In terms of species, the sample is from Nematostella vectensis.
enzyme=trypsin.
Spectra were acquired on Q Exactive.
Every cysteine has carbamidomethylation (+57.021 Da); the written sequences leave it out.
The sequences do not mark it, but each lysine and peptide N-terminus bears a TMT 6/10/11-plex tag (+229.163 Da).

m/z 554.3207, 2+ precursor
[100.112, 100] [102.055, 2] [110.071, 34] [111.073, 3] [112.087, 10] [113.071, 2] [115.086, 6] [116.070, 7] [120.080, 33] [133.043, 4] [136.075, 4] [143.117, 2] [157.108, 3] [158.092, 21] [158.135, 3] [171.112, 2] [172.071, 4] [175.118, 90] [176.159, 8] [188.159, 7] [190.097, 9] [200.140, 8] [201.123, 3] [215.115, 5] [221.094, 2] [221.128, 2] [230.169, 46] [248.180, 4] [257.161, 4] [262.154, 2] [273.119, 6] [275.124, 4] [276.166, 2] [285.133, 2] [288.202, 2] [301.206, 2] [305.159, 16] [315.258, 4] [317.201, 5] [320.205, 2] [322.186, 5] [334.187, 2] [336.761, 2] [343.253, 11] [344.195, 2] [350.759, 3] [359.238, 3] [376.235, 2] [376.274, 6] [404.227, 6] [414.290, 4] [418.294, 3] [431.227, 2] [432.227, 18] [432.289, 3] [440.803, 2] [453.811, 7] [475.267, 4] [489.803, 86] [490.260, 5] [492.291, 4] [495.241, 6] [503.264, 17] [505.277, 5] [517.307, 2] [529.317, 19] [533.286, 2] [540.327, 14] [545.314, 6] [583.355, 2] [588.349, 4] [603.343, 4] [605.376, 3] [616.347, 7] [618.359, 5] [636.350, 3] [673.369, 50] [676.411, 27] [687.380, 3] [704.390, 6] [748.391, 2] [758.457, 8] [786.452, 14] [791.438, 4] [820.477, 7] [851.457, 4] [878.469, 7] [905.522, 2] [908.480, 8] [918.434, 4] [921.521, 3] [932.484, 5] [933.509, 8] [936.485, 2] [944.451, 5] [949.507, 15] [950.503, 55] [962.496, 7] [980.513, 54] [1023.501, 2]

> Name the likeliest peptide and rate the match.
SDAIGIFR
ID confidence: 0.99

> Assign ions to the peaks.
175.118: y1, 673.369: b5, 230.169: whole tag, 120.080: imm(F), 676.411: y6, 158.092: y1-NH3, 432.227: b2, 503.264: b3, 305.159: y2-NH3, 786.452: b6, 112.087: imm(R-NH3), 758.457: a6, 616.347: b4, 545.314: prec-H2O++, 317.201: b1, 322.186: y2, 791.438: y7, 492.291: y4, 588.349: y5-NH3, 475.267: a3, 605.376: y5, 157.108: y1-H2O

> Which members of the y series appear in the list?
y1, y2, y4, y5, y6 and y7.